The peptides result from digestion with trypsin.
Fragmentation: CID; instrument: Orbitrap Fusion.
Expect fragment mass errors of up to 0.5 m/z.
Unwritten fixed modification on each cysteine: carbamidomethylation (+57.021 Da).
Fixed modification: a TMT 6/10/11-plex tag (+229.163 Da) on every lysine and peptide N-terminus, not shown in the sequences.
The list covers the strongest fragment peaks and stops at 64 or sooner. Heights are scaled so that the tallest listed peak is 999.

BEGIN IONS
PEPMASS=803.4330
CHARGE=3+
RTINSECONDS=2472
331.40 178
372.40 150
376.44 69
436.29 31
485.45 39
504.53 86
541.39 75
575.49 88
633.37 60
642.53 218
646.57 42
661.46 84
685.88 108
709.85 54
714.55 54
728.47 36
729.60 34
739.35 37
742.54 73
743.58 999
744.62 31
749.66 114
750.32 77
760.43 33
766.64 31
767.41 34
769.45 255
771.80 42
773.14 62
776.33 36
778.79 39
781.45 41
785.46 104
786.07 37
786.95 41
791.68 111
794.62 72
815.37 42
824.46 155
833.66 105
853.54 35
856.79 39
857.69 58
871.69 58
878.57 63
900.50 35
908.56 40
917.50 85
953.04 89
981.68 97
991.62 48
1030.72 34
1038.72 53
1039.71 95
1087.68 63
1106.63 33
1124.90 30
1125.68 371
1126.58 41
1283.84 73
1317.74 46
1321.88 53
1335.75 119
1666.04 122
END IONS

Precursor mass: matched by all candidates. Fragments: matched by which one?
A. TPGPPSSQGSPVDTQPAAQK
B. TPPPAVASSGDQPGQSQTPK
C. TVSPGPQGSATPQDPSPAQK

TPGPPSSQGSPVDTQPAAQK, option A.

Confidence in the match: 99%
Fragment matches: 376.44 y1, 504.53 y2, 575.49 y3, 646.57 y4, 743.58 y5, 372.40 y5^2+, 871.69 y6, 1087.68 y8, 1283.84 y10, 642.53 y10^2+, 685.88 y11^2+, 714.55 y12^2+, 778.79 y13^2+, 1039.71 y19^2+, 331.40 b1, 485.45 b3, 766.64 b6, 853.54 b7, 981.68 b8, 1038.72 b9, 1125.68 b10, 1321.88 b12, 1666.04 b15, 833.66 b15^2+, 917.50 b17^2+, 953.04 b18^2+, 1030.72 y19-18^2+, 824.46 b15-18^2+, 908.56 b17-18^2+, 661.46 b12^2+ or b5-18, 769.45 b14^2+ or y13-18^2+, 744.62 y5 13C, 1126.58 b10 13C